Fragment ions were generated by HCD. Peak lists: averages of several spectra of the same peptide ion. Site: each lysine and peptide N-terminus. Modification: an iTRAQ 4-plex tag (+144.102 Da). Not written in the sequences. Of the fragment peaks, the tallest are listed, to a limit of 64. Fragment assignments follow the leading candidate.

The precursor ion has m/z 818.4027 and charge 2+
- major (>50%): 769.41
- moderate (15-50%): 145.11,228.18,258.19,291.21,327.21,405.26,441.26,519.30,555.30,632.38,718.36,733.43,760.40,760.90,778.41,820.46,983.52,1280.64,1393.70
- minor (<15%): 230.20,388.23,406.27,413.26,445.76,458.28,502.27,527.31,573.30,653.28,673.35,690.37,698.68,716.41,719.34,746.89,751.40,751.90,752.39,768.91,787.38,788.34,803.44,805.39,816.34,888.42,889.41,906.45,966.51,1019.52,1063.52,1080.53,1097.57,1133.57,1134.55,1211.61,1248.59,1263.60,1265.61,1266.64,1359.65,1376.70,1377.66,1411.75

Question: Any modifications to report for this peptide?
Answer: Yes, it has phosphorylation on S2.

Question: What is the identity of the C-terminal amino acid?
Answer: That is lysine (K).

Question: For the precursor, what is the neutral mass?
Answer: 1634.791 Da, the result of (m/z minus 1.00728) times 2.

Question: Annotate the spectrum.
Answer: 291.21 [y1 +K], 405.26 [y2 +N], 519.30 [y3 +N], 632.38 [y4 +L], 733.43 [y5 +T], 820.46 [y6 +S], 983.52 [y7 +Y], 1097.57 [y8 +N], 1211.61 [y9 +N], 258.19 [b1 +L], 653.28 [b4 +S[Phospho]NN], 816.34 [b5 +Y], 388.23 [y2-NH3], 502.27 [y3-NH3], 716.41 [y5-NH3], 1080.53 [y8-NH3], 1280.64 [y10-H3PO4], 327.21 [b2-H3PO4], 441.26 [b3-H3PO4], 555.30 [b4-H3PO4], 718.36 [b5-H3PO4], 805.39 [b6-H3PO4], 906.45 [b7-H3PO4], 1019.52 [b8-H3PO4], 1133.57 [b9-H3PO4], 230.20 [a1], 788.34 [a5], 769.41 [precursor-H3PO4++], 145.11 [cleaved tag]

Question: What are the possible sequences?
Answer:
  LS[Phospho]NNYSTLNNK, probability 0.99

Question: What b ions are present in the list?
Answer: b1, b4 and b5.